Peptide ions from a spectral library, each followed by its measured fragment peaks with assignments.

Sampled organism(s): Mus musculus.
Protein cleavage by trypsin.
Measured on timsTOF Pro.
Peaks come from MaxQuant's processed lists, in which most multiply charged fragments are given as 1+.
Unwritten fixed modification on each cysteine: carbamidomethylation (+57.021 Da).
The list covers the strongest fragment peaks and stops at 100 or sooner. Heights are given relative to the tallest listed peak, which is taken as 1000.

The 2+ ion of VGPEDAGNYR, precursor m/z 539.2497
226.113  62
267.146  74
284.123  20 int. GPE
288.196  40
298.101  99
303.199  41
313.224  48
316.128  43
332.135  47
336.128  45
338.134  43
355.194  80
371.152  40
382.213  35
399.153  62
403.137  51
415.621  40
452.198  92 y8-H2O^2
452.678  54
460.496  63
470.182  42
480.714  54 y9-H2O^2
502.729  53
509.243  116 y4
516.737  59
521.771  66
529.308  55
534.213  57
535.248  80
550.256  67
579.171  46
580.279  515 y5
585.335  79
605.304  40
608.268  83 b7-H2O
614.276  54
621.334  66
634.156  54
644.798  58
662.258  41
695.308  1000 y6
698.383  597
702.444  34
706.357  53
707.341  35
721.308  93
723.403  43
750.357  43
766.862  51
777.414  50
778.409  61
787.225  44
795.437  840
806.311  54
806.346  58 y7-H2O
808.345  65
824.350  889 y7
852.456  763
852.570  54
867.334  26
903.313  37
908.375  66
919.339  25
921.402  425 y8
923.494  487
931.463  63
937.487  27
938.505  37
942.397  176
973.302  28
978.428  485 y9
1039.475  21
1041.549  27
1070.649  28
1078.487  111
P(correct): 0.99

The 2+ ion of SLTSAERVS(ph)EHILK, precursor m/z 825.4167
260.194  17 y2
373.276  28 y3
510.337  27 y4
567.283  18
639.383  17 y5
708.396  13 y6-H3PO4
745.380  35 b7
807.378  15
807.466  12 y7-H3PO4
816.457  15 a8
844.450  45 b8
913.474  40 b9-H3PO4
979.450  22
1014.520  21
1042.514  107 b10-H3PO4
1060.528  10
1063.546  10
1092.555  10
1140.492  15 b10
1146.623  11
1151.575  139
1161.552  22
1169.592  12
1179.571  391 b11-H3PO4
1197.583  39
1205.617  10
1249.551  70 a11
1264.659  100
1275.634  15
1277.551  112 b11
1292.659  165 b12-H3PO4
1310.671  34
1351.732  43 y12-H3PO4
1362.638  56 a12
1390.633  85 b12
1405.742  99 b13-H3PO4
1423.750  37
1449.706  16 y12
1464.811  11 y13-H3PO4
1492.814  23
1503.716  48 b13
1533.828  80
1551.849  1000
1569.857  83
1631.818  35
1649.826  484 prec
P(correct): 0.99